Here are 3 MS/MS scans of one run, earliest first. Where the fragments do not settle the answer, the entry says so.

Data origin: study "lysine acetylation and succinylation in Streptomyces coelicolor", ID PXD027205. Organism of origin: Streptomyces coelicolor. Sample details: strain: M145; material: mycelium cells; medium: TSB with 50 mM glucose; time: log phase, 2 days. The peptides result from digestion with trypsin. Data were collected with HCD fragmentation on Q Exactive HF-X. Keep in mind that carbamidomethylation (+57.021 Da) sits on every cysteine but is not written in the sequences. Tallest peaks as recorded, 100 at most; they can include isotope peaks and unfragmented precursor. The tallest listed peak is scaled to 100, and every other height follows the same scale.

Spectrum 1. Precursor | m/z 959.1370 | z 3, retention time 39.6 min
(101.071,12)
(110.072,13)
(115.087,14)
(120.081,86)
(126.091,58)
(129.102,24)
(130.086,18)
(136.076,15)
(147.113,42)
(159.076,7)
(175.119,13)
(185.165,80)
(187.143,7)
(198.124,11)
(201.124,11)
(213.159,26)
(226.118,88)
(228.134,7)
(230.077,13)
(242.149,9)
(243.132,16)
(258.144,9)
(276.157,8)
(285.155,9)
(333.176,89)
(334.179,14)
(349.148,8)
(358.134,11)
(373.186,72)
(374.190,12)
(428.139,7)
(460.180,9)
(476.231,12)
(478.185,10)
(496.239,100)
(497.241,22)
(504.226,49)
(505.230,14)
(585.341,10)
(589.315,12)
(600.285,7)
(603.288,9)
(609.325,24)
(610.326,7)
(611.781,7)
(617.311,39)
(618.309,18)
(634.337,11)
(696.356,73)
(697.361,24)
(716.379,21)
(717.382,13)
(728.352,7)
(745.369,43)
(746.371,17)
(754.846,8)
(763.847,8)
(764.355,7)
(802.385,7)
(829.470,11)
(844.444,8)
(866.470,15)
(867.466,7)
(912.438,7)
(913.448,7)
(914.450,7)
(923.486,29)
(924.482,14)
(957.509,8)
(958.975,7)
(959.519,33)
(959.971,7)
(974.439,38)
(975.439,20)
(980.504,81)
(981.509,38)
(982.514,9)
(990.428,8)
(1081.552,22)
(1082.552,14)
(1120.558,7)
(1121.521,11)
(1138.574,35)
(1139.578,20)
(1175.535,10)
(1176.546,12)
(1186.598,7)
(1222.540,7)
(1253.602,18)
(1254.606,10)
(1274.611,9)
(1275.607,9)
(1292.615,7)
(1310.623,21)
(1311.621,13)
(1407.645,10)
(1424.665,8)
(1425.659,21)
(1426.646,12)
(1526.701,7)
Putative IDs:
* VIPQFM[+15.9949]LQGGDFTNGN[+0.9840]GTGGK[+42.0106]SIYGEK via the M+1 peak (prob. 90%)
Mods: oxidation on M6, deamidation on N16 and acetylation on K21
Bond coverage: 16 of 26
From protein: Peptidyl-prolyl cis-trans isomerase (cypH, Q93J09)
Location: 56-82
Assigned peaks: 101.07 Q immonium | 120.08 F immonium | 126.09 K(ac)-NH3 immonium | 129.10 y1-H2O | 130.09 y1-NH3 | 136.08 Y immonium | 147.11 y1 | 159.08 internal GT | 185.17 a2 | 198.12 internal PQ-CO | 201.12 internal SI | 213.16 b2 | 226.12 internal PQ | 228.13 internal GK[+42.0106] | 230.08 internal GGD | 242.15 internal LQ | 258.14 y2-H2O | 276.16 y2 | 285.16 internal GGK[+42.0106] | 333.18 y3 | 334.18 internal IYG | 358.13 internal QGGD | 373.19 internal PQF | 374.19 internal PQF 13C | 496.24 y4 | 497.24 y4 13C | 585.34 b5 | 609.33 y5 | 610.33 y5 13C | 696.36 y6 | 697.36 y6 13C | 754.85 y15-NH3(2+) | 866.47 y7 | 867.47 y7 13C | 923.49 y8 | 924.48 y8 13C | 980.50 y9 | 981.51 y9 13C | 982.51 y9 13C2 | 1081.55 y10 | 1082.55 y10 13C | 1120.56 y11-H2O | 1138.57 y11 | 1139.58 y11 13C | 1253.60 y12 | 1254.61 y12 13C | 1292.62 y13-H2O | 1310.62 y13 | 1311.62 y13 13C | 1407.65 y14-NH3 | 1424.67 y14 | 1425.66 y14 13C

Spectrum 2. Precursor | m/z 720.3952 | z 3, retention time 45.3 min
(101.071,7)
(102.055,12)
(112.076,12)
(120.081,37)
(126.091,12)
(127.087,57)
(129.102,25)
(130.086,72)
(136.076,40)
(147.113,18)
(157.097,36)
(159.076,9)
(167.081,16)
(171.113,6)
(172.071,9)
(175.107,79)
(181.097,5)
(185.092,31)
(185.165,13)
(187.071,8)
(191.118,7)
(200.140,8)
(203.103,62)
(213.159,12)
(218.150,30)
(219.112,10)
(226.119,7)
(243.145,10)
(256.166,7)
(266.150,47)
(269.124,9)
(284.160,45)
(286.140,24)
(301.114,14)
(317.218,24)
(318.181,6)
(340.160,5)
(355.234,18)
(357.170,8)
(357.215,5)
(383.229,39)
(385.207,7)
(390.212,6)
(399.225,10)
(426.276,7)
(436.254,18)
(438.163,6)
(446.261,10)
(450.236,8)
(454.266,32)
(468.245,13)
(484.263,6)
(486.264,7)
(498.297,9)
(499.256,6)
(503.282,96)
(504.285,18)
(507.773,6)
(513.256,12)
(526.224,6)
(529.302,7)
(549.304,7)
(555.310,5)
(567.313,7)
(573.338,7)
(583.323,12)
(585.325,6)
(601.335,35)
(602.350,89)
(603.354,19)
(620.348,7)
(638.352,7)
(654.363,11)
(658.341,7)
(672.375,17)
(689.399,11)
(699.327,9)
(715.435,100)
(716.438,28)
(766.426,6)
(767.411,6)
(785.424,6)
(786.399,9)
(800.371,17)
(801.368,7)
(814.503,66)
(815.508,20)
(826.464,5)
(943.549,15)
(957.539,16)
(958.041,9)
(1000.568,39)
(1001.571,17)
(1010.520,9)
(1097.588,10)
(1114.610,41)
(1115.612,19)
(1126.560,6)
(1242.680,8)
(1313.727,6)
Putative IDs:
* TTPSVVAFAK[+42.0106]NGEVLVGEVAK via the M+1 peak (prob. 98%)
Mods: acetylation on K10
Bond coverage: 14 of 20
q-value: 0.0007
From protein: Chaperone protein DnaK (dnaK, Q05558)
Location: 35-55
Assigned peaks: 102.06 E immonium | 120.08 F immonium | 126.09 K(ac)-NH3 immonium | 129.10 y1-H2O | 130.09 y1-NH3 | 147.11 y1 | 157.10 internal VG | 159.08 internal GE-CO | 171.11 internal VA | 172.07 internal NG | 175.11 a2 | 185.09 b2-H2O | 185.17 internal VL-CO | 187.07 internal GE | 191.12 internal AF-CO | 200.14 y2-H2O | 203.10 b2 | 213.16 internal VL | 218.15 y2 | 219.11 internal AF | 266.15 internal PSV-H2O | 284.16 internal PSV | 286.14 internal TPS | 301.11 internal NGE | 317.22 y3 | 318.18 internal VAF | 357.22 internal SVVA | 383.23 internal PSVV | 385.21 internal TPSV | 399.23 internal GEVL | 446.26 y4 | 454.27 internal PSVVA | 468.25 b5-H2O | 503.28 y5 | 504.29 y5 13C | 567.31 b6-H2O | 585.33 b6 | 601.34 internal PSVVAF | 602.35 y6 | 603.35 y6 13C | 620.35 y18(3+) | 638.35 b7-H2O | 715.44 y7 | 716.44 y7 13C | 785.42 b8-H2O | 814.50 y8 | 815.51 y8 13C | 943.55 y9 | 1000.57 y10 | 1001.57 y10 13C | 1097.59 y11-NH3 | 1114.61 y11 | 1115.61 y11 13C

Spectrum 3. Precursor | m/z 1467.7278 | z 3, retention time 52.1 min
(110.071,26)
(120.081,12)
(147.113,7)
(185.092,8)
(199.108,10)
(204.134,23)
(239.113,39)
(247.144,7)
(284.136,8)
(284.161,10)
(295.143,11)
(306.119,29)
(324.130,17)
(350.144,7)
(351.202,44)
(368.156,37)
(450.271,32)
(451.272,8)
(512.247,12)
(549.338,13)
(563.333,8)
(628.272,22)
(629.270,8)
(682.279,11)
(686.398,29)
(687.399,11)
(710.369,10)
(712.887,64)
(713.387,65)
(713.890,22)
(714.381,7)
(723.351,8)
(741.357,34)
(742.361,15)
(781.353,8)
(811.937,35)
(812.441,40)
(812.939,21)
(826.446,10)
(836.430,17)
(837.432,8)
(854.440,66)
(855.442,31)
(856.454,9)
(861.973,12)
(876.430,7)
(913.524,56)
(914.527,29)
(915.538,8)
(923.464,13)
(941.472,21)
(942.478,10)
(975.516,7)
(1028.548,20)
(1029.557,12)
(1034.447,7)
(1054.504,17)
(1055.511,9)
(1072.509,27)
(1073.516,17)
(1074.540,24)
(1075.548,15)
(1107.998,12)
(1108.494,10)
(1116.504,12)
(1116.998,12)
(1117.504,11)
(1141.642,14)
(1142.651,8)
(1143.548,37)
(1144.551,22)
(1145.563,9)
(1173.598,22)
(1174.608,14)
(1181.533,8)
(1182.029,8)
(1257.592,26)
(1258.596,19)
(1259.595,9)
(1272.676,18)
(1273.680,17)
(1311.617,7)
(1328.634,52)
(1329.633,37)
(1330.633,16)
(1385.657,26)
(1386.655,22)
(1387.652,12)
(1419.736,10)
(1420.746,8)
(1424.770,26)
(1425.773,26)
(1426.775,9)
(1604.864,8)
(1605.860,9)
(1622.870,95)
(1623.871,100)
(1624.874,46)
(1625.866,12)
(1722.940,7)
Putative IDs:
* HTEPYLLSMANAGPNTN[+0.9840]GSQFFVTTVPTPWLDGK[+42.0106]HVVFGK (prob. 80%)
* HTEPYLLSMANAGPN[+0.9840]TNGSQFFVTTVPTPWLDGK[+42.0106]HVVFGK (prob. 5%)
* something else (prob. 15%)
From protein: Peptidyl-prolyl cis-trans isomerase (cypH, Q93J09)
Location: 92-131
Assigned peaks for the leading candidate: 110.07 H immonium | 120.08 F immonium | 147.11 y1 | 199.11 internal PT | 204.13 y2 | 239.11 b2 | 247.14 internal FV | 295.14 internal FF | 350.14 b3-H2O | 351.20 y3 | 368.16 b3 | 450.27 y4 | 451.27 y4 13C | 512.25 internal PWLD | 549.34 y5 | 628.27 b5 | 629.27 b5 13C | 686.40 y6 | 687.40 y6 13C | 712.89 y12(2+) | 713.39 y12(2+) 13C | 713.89 y12(2+) 13C2 | 723.35 b6-H2O | 741.36 b6 | 742.36 b6 13C | 811.94 y14(2+) | 812.44 y14(2+) 13C | 812.94 y14(2+) 13C2 | 826.45 a7 | 836.43 b7-H2O | 837.43 b7-H2O 13C | 854.44 b7 | 855.44 b7 13C | 913.52 y8 | 914.53 y8 13C | 915.54 y8 13C2 | 923.46 b8-H2O | 941.47 b8 | 942.48 b8 13C | 1028.55 y9 | 1029.56 y9 13C | 1034.45 b20-NH3(2+) | 1054.50 b9-H2O | 1055.51 b9-H2O 13C | 1072.51 b9 | 1073.52 b9 13C | 1108.00 b21-NH3(2+) | 1108.49 b21-NH3(2+) 13C | 1116.50 b21(2+) | 1117.00 b21(2+) 13C | 1117.50 b21(2+) 13C2 | 1141.64 y10 | 1142.65 y10 13C | 1143.55 b10 | 1144.55 b10 13C | 1145.56 b10 13C2 | 1181.53 b22-NH3(2+) | 1182.03 b22-NH3(2+) 13C | 1257.59 b11 | 1258.60 b11 13C | 1259.60 b11 13C2 | 1328.63 b12 | 1329.63 b12 13C | 1330.63 b12 13C2 | 1385.66 b13 | 1386.66 b13 13C | 1387.65 b13 13C2 | 1424.77 y12 | 1425.77 y12 13C | 1426.78 y12 13C2 | 1604.86 y14-H2O | 1605.86 y14-H2O 13C | 1622.87 y14 | 1623.87 y14 13C | 1624.87 y14 13C2 | 1625.87 y14 13C3